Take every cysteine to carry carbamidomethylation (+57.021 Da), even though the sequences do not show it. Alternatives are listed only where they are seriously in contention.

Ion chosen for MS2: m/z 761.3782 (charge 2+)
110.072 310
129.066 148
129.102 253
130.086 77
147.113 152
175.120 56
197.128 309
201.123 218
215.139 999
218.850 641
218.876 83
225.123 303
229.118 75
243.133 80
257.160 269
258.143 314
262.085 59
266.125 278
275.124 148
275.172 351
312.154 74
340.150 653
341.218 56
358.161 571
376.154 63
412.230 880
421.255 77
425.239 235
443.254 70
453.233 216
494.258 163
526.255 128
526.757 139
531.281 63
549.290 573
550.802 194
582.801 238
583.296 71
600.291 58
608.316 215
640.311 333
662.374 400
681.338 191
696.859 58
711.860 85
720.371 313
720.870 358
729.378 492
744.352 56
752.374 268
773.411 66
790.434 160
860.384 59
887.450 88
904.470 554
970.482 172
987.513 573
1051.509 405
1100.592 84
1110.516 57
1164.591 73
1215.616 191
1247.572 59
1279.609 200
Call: EIDIM(+15.99)NQLHHQK
Reliability: secure, 99%
Mods: oxidation on M5
Elemental formula: C64H104N20O21S
Calculated monoisotopic mass: 1520.7406 Da
Bond coverage: 11 of 11
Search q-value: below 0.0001
Protein: Bent, isoform F (bt, D1YSG0)
Protein's organism: Drosophila melanogaster
Measured neutral mass: 1520.742 Da
Residues the ladder does not order: none
Assigned peaks:
147.113 y1
275.172 y2
412.230 y3
549.290 y4
662.374 y5
790.434 y6
904.470 y7
1051.509 y8
526.255 y8++
1164.591 y9
582.801 y9++
1279.609 y10
640.311 y10++
696.859 y11++
243.133 b2
358.161 b3
860.384 b7
1110.516 b9
1247.572 b10
129.102 y1-H2O
130.086 y1-NH3
257.160 y2-H2O
258.143 y2-NH3
531.281 y4-H2O
773.411 y6-NH3
887.450 y7-NH3
987.513 y8-CH4SO
494.258 y8-CH4SO++
1100.592 y9-CH4SO
550.802 y9-CH4SO++
1215.616 y10-CH4SO
608.316 y10-CH4SO++
225.123 b2-H2O
340.150 b3-H2O
453.233 b4-H2O
215.139 a2
729.378 p-CH4SO++
752.374 p-H2O++
201.123 int ID-CO
229.118 int ID
262.085 int M(+15.99)N
266.125 int HQ
275.124 int HH
376.154 int DIM(+15.99)
110.072 immonium H
526.757 y8++ 13C

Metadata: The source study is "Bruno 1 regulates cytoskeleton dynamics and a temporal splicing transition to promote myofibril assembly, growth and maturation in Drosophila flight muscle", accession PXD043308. Sample origin: Drosophila melanogaster. Conditions of this sample: material: flight muscle. The peptides result from digestion with trypsin. The fragmentation method was HCD, and the measurements were made on Q Exactive HF.